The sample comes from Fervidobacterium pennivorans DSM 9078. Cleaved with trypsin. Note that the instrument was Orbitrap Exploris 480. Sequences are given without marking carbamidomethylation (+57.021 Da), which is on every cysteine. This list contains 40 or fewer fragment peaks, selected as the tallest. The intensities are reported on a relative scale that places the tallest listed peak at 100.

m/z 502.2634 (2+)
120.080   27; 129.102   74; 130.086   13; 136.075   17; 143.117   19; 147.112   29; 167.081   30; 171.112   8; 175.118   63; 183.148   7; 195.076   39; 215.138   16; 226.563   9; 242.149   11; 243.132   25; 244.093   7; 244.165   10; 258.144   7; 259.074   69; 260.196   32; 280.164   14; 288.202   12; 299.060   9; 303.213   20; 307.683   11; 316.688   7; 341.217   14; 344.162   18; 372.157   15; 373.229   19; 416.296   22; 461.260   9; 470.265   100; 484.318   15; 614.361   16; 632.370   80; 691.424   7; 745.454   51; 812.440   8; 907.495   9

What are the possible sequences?
[Gln->pyro-Glu]-QM[Oxidation]IESLKR
Assignment confidence: fairly confident, 90%

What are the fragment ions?
175.118 y1, 303.213 y2, 416.296 y3, 632.370 y5, 316.688 y5++, 745.454 y6, 373.229 y6++, 259.074 b2, 372.157 b3, 614.361 y5-H2O, 307.683 y5-H2O++, 195.076 b2-CH4SO, 344.162 a3, 470.265 precursor-CH4SO++, 215.138 internal IE-CO, 243.132 internal IE

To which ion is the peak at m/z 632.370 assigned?
m/z 632.370 is y5: the last 5 residues (ESLKR), charge 1+.